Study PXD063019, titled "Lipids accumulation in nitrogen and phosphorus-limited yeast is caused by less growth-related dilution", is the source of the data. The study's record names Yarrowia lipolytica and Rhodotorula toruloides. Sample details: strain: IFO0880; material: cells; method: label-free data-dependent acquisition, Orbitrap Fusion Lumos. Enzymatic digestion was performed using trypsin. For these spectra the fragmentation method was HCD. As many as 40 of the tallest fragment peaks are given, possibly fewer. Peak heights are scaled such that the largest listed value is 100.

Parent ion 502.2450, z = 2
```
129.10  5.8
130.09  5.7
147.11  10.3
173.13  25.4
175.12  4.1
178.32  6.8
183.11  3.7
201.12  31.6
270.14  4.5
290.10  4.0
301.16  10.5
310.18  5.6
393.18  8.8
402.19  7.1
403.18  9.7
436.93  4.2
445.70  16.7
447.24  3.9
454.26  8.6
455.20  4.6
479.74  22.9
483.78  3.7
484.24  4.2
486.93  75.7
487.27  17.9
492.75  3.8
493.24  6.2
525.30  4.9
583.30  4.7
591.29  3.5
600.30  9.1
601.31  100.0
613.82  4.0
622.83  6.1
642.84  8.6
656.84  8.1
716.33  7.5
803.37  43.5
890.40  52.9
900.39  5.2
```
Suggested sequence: LSSDPGHYK (prob. 99%)
Modifications: none
Backbone bonds with an ion: 7 of 8
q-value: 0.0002
Peptide ends: one end was not made by the enzyme
Order not fixed by the main ion series: P5-G6
What each peak is:
147.11 y1
310.18 y2
447.24 y3
601.31 y5
301.16 y5++
716.33 y6
803.37 y7
402.19 y7++
890.40 y8
445.70 y8++
201.12 b2
403.18 b4
129.10 y1-H2O
130.09 y1-NH3
393.18 y7-H2O++
183.11 b2-H2O
270.14 b3-H2O
173.13 a2
493.24 precursor-H2O++
290.10 int SSD
455.20 int PGHY